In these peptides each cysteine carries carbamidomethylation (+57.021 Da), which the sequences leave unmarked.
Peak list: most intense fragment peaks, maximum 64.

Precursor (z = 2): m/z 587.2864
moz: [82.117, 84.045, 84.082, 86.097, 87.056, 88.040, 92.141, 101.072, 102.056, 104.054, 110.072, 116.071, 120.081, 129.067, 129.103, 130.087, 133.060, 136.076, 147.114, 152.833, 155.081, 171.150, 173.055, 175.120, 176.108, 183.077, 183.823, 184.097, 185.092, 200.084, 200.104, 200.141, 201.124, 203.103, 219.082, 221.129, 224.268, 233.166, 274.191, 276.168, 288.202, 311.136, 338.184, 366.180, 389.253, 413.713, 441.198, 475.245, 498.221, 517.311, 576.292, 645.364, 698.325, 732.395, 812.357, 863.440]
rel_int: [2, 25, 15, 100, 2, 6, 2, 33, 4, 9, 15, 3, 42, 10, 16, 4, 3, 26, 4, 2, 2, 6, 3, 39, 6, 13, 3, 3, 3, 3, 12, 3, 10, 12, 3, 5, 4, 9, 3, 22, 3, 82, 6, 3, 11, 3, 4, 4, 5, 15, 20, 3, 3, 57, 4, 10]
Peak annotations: 84.045 = a1; 86.097 = imm L/I; 101.072 = imm Q; 104.054 = imm M; 155.081 = a2; 175.120 = y1; 183.077 = b2; 200.104 = internal AQ; 219.082 = internal MS; 276.168 = y2; 311.136 = b3; 389.253 = y3; 517.311 = y4; 645.364 = y5; 732.395 = y6; 863.440 = y7
Rank 1: (pyro)-QAQMSQQITR
Probability correct: 99%
Modified residues: cyclisation to pyroglutamate on the N-terminus
Chemical formula: C47H80N16O17S
Calculated mass: 1172.5608 Da
Error: -2.2 ppm
Explained intensity: 61%
Cleavages seen: 8 of 9
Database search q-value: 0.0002
Measured neutral mass: 1172.558 Da
Residues whose order the peaks leave open: Q1-A2

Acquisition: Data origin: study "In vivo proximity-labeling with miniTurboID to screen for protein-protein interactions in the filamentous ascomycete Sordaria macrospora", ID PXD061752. Origin (species): Sordaria macrospora. Mycelium grown 3 days in BMM, biotin pulse; lysis, Strep-Tactin affinity capture of biotinylated proteins, SDS-PAGE, in-gel trypsin digestion, C18 StageTips; nanoLC C18 on Q Exactive HF, data-dependent top10 HCD; MaxQuant LFQ. Recorded for this sample: material: mycelium, biotin affinity-enriched proteins; medium: Biomalt maize medium. The peptides result from digestion with trypsin. Mass spectrometer: Q Exactive HF. Multiply charged fragments may be listed at their singly charged m/z, since the data were charge-deconvoluted.